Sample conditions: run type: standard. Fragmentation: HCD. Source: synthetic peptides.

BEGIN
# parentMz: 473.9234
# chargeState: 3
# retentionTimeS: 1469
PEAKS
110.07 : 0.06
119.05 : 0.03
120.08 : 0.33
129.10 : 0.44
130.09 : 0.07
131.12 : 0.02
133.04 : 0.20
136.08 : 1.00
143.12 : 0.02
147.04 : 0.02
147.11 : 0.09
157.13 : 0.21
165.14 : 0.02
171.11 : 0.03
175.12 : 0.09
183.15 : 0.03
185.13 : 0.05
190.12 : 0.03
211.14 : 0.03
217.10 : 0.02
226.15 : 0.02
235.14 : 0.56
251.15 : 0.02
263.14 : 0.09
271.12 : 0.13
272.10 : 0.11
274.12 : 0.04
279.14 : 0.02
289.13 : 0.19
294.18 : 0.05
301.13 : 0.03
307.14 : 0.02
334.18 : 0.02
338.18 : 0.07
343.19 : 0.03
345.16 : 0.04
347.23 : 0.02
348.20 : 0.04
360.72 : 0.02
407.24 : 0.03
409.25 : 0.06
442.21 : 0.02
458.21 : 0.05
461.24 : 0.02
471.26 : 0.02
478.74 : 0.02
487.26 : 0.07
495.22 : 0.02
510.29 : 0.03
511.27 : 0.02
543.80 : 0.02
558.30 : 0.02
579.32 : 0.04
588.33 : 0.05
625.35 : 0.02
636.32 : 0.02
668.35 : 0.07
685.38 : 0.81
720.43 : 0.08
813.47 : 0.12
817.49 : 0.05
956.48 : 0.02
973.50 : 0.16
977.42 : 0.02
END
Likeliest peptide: YVAIC(+57.02)KPLHYR (near certain, 99%)
PTMs: carbamidomethylation on C5
Formula: C66H102N18O15S
Mass error: -0.6 ppm
Share of listed intensity explained: 71%
Backbone bonds with an ion: 8 of 10
Neutral mass: 1418.748 Da
Fragment assignments: 110.07 = imm. H | 133.04 = imm. C(cam) | 136.08 = imm. Y | 143.12 = internal-VA-CO | 157.13 = internal-AI-CO | 171.11 = internal-VA | 175.12 = y1 | 183.15 = internal-PL-CO | 185.13 = internal-AI | 211.14 = internal-PL | 226.15 = internal-KP | 235.14 = a2 | 251.15 = internal-LH | 263.14 = b2 | 274.12 = internal-IC(+57.02) | 289.13 = internal-C(+57.02)K | 301.13 = internal-HY | 334.18 = b3 | 338.18 = y2 | 343.19 = y5++ | 345.16 = internal-AIC(+57.02) | 348.20 = internal-PLH | 407.24 = y6++ | 458.21 = y3-NH3 | 478.74 = y7-NH3++ | 487.26 = y7++ | 543.80 = y8++ | 579.32 = y9++ | 588.33 = y4 | 668.35 = y5-NH3 | 685.38 = y5 | 813.47 = y6 | 956.48 = y7-NH3 | 973.50 = y7